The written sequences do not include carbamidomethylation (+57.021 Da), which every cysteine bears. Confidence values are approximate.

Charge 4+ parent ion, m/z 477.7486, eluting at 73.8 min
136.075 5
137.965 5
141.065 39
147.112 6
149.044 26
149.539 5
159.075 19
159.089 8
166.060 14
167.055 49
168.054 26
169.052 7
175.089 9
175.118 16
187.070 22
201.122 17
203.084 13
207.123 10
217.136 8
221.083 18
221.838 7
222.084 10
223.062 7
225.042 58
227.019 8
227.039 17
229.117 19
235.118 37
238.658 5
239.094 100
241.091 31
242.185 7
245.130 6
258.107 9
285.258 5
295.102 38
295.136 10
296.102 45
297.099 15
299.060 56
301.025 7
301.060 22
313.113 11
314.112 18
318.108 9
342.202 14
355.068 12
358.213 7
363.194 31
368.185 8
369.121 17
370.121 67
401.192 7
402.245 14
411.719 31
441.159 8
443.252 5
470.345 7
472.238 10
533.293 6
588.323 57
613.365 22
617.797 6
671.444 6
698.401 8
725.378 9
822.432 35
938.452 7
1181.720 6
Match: ADAMLLDLKDPHWLNR
Certainty: secure
Mods: none
Formula: C85H134N24O24S
Calculated mass: 1906.9724 Da
Error: -3.7 ppm
Bond coverage: 7 of 15
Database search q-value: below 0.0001
Organism: Nitrospira moscoviensis
Residues whose order the peaks leave open: A1-D2, M4-D10, L14-N15
Fragment ions:
ion	m/z
a(2)	159.075
imm W	159.089
y(1)	175.118
b(2)	187.070
b(3)	258.107
int. DAM	318.108
int. LLD	342.202
int. MLL	358.213
y(5)^2+	363.194
y(3)	402.245
y(6)^2+	411.719
int. DLKD	472.238
y(4)	588.323
y(5)	725.378
y(6)	822.432

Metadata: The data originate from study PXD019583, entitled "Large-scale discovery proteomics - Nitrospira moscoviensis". The sample originates from Nitrospira moscoviensis. Proteolysis was carried out with trypsin. MS instrument: Q Exactive.